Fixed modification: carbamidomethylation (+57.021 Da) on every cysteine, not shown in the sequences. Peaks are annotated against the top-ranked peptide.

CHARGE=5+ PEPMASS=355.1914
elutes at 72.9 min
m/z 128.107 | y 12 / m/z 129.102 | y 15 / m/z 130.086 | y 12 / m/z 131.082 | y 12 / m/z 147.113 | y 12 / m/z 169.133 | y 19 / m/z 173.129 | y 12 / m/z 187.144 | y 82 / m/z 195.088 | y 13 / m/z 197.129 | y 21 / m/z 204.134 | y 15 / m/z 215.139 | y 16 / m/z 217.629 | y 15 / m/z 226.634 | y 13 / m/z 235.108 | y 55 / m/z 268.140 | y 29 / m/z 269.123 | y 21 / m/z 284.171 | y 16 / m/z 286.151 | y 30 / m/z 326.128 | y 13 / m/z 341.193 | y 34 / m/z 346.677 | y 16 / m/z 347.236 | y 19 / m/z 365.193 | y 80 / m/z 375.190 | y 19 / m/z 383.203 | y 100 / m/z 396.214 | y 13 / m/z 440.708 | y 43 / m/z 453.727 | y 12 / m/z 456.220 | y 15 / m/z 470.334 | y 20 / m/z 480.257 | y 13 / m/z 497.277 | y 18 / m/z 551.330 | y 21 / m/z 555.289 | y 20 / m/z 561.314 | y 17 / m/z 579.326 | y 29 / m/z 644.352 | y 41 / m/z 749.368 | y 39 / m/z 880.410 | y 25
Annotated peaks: y1 +K = 147.113; y2 +G = 204.134; y3 +H = 341.193; y4 +D = 456.220; y5 +V = 555.289; y6^2 +H = 346.677; y7 +G = 749.368; y7^2 = 375.190; y8 +M = 880.410; y8^2 = 440.708; b2 +ER = 286.151; b3 +P = 383.203; b4 +P = 480.257; b5 +V = 579.326; y1-H2O = 129.102; y1-NH3 = 130.086; b2-H2O = 268.140; b2-NH3 = 269.123; b3-H2O = 365.193; b5-H2O = 561.314; a5 = 551.330; internal PV-CO = 169.133; internal TI-CO = 187.144; internal GH = 195.088; internal PV = 197.129; internal TI = 215.139; internal MGH = 326.128
Interpretation: ERPPVVTIMGHVDHGK [very high]
Backbone bonds with an ion: 12 of 15
From protein: Translation initiation factor IF-2 (infB, P55972)
Position in protein: 443-458
Protein's organism: Helicobacter pylori
Precursor neutral mass: 1770.921 Da

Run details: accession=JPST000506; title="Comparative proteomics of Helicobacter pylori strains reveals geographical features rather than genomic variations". Recorded for this sample: organism: Helicobacter pylori. The digestion used trypsin.